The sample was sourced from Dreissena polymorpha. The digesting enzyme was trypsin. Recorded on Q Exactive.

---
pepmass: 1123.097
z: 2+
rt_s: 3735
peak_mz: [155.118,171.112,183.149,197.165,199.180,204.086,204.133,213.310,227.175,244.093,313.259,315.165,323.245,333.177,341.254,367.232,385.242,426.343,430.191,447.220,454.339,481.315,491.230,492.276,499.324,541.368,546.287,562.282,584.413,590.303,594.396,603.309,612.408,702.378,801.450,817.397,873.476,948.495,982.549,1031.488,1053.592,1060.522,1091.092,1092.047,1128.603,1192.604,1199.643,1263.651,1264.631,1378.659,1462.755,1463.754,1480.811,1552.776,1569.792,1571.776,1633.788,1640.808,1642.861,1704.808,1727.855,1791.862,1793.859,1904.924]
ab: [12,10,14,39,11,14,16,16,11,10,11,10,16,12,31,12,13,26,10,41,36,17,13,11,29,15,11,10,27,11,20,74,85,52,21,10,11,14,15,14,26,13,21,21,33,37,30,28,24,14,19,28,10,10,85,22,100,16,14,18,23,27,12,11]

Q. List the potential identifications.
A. KVIISAPSADAPM(ox)FVVGVNEGK (confident, 99%)

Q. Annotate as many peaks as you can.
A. y16 at 1633.788, b6 at 612.408, y16-CH4SO at 1569.792, y6 at 603.309, y7 at 702.378, y4 at 447.220, y11 at 1192.604, b4 at 454.339, y11-CH4SO at 1128.603, b3 at 341.254, y12-CH4SO at 1199.643, y12 at 1263.651, a6 at 584.413, y18 at 1791.862, a4 at 426.343, b11 at 1053.592, y18-CH4SO at 1727.855, prec-CH4SO++ at 1091.092, y8 at 801.450, b6-H2O at 594.396, y17 at 1704.808, y2 at 204.133, b3-H2O at 323.245, b5 at 541.368, b10 at 982.549, b19-NH3++ at 948.495, y13 at 1378.659, internal PM(ox)FV at 491.230, internal IISA at 385.242, y3 at 333.177, a3 at 313.259, internal PM(ox)FVV at 590.303, y19 at 1904.924, internal II at 227.175, internal II-CO at 199.180, y5 at 546.287, y3-H2O at 315.165, y16++ at 817.397, internal NE at 244.093, y4-NH3 at 430.191

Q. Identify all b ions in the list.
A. b3, b4, b5, b6, b10 and b11.